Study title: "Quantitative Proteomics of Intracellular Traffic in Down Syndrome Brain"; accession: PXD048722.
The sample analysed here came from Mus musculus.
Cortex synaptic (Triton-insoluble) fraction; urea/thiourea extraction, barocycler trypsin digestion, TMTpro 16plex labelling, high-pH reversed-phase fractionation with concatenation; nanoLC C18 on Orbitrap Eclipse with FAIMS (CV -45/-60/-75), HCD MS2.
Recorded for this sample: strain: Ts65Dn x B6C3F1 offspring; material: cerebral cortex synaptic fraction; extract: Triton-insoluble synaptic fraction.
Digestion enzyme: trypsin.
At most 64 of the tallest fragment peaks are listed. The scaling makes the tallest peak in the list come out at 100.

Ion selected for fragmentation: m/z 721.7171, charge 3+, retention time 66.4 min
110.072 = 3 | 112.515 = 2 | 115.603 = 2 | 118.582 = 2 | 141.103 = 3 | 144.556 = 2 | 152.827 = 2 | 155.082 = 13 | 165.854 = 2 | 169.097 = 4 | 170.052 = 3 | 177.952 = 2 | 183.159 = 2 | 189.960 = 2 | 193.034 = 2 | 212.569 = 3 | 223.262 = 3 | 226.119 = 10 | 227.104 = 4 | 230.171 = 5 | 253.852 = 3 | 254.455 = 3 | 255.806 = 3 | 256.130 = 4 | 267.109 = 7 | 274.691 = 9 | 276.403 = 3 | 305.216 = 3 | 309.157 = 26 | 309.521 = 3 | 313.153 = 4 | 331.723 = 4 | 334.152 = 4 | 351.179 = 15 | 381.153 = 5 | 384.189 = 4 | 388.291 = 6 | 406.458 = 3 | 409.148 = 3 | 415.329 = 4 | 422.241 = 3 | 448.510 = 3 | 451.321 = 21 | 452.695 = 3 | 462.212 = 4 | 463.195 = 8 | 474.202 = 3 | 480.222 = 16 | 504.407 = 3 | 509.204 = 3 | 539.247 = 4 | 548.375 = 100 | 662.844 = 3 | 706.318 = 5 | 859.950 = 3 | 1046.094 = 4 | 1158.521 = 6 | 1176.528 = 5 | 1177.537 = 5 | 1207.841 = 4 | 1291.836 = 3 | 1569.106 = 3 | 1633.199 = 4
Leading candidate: VNHEPEPASGASPGATIPK(+304.21) (confidence 0.90)
Modifications: a TMTpro tag on K19
Bonds covered: 6 of 18
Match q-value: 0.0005
Protein match: Myc box-dependent-interacting protein 1 (Bin1, O08539)
Location: 313-331
Precursor neutral mass: 2162.129 Da
Order taken from the database: V1-H3, P5-E6, P7-S12, P13-I17
Assignments: 548.375 y2 | 451.321 y1 | 480.222 b4 | 351.179 b3 | 155.082 int. PG | 226.119 int. PGA | 274.691 y2++ | 463.195 b4-NH3 | 267.109 int. HE | 1158.521 b12-H2O | 706.318 b6 | 381.153 int. NHE | 1177.537 b12 13C | 1176.528 b12 | 334.152 b3-NH3 | 227.104 int. EP | 313.153 int. PASG | 256.130 int. PAS | 539.247 int. PEPASG | 384.189 int. PASGA | 169.097 int. PA | 462.212 b4-H2O | 305.216 cleaved tag | 110.072 Imm-H | 141.103 int. PA-CO